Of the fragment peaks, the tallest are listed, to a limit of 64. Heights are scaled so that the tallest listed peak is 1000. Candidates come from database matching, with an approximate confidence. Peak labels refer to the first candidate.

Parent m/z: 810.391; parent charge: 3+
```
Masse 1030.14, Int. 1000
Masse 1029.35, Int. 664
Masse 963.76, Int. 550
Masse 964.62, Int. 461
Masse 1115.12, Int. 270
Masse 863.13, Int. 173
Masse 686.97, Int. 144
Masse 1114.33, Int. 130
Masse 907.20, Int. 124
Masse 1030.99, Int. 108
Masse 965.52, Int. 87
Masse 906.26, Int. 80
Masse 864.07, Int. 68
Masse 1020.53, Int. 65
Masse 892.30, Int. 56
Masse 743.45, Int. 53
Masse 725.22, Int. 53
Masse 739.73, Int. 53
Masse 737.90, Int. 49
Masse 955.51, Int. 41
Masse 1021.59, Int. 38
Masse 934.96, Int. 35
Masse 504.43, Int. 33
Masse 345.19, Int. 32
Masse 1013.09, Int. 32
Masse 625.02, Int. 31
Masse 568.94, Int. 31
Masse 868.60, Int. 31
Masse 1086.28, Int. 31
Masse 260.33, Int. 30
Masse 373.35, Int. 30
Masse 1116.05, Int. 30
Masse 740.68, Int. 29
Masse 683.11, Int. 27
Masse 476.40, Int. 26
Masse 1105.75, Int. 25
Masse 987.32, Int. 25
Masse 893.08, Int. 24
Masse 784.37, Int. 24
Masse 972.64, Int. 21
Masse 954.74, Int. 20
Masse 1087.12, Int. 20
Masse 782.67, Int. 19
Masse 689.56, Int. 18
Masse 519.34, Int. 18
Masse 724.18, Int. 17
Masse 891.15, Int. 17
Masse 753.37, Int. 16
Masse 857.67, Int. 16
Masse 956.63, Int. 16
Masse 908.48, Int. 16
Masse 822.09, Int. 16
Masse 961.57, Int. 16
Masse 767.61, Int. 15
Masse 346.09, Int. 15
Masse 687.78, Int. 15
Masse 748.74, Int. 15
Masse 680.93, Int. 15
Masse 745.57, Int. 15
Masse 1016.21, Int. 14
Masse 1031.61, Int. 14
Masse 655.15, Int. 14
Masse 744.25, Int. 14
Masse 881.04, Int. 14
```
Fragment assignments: 625.02 is y11++, 863.13 is y15++, 906.26 is y16++ +S, 963.76 is y17++ +N, 1029.35 is y18++ +M, 1114.33 is y20++ +GI, 373.35 is b4, 504.43 is b5 +M
Best match: AMGIMNSFVN[+0.9840]DIFERIAGEASR (medium, 65%)
Measured neutral mass: 2428.151 Da

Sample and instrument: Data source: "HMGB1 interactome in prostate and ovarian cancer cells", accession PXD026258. The sample is from Homo sapiens. The proteins had been digested by trypsin. Spectra were acquired by CID fragmentation; the instrument was LTQ Orbitrap Velos. Fragment m/z values are accurate only to about 0.5.